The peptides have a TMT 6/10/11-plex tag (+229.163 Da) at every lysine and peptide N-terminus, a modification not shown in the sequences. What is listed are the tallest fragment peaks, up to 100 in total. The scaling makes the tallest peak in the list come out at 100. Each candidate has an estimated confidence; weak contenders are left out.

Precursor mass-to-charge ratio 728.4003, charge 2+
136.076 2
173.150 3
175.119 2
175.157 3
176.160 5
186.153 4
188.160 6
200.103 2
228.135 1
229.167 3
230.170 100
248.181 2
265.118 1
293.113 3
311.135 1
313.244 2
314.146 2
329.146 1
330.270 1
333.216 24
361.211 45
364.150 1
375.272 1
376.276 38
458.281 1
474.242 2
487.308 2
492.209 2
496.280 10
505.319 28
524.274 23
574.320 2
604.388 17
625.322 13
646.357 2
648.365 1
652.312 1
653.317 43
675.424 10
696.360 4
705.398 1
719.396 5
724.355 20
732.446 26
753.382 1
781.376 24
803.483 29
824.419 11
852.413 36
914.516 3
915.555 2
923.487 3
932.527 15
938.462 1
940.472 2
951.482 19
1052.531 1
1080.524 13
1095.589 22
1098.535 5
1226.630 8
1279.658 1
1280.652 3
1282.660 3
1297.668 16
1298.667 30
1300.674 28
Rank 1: MYEAGAVEK, secure
Modifications: only the fixed ones; Formula: C59[13C]8H108N12[15N]2O19S; Theoretical neutral mass: 1454.7845 Da; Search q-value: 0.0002; Taxon: Drosophila melanogaster; Precursor neutral mass: 1454.786 Da
Annotated peaks:
- 136.076: imm(Y)
- 200.103: internal-AGA
- 228.135: internal-GAV
- 230.170: tag ion
- 265.118: internal-YE-CO
- 293.113: internal-YE
- 329.146: internal-EAGA
- 333.216: a_1
- 361.211: b_1
- 364.150: internal-YEA
- 376.276: y_1
- 487.308: y_2-H2O
- 496.280: a_2
- 505.319: y_2
- 524.274: b_2
- 604.388: y_3
- 625.322: a_3
- 653.317: b_3
- 675.424: y_4
- 696.360: a_4
- 719.396: p-H2O++
- 724.355: b_4
- 732.446: y_5
- 753.382: a_5
- 781.376: b_5
- 803.483: y_6
- 824.419: a_6
- 852.413: b_6
- 914.516: y_7-H2O
- 923.487: a_7
- 932.527: y_7
- 951.482: b_7
- 1052.531: a_8
- 1080.524: b_8
- 1095.589: y_8

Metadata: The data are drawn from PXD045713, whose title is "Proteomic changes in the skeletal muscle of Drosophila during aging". Sample from Drosophila melanogaster. The sample: run type: fraction series; strain: w1118; material: thorax (skeletal muscle), male; mixed conditions: age 1 week and 8 weeks; fraction: 15. Peptides were generated by digestion with trypsin. Precursors were fragmented using HCD; instrument: Orbitrap Fusion.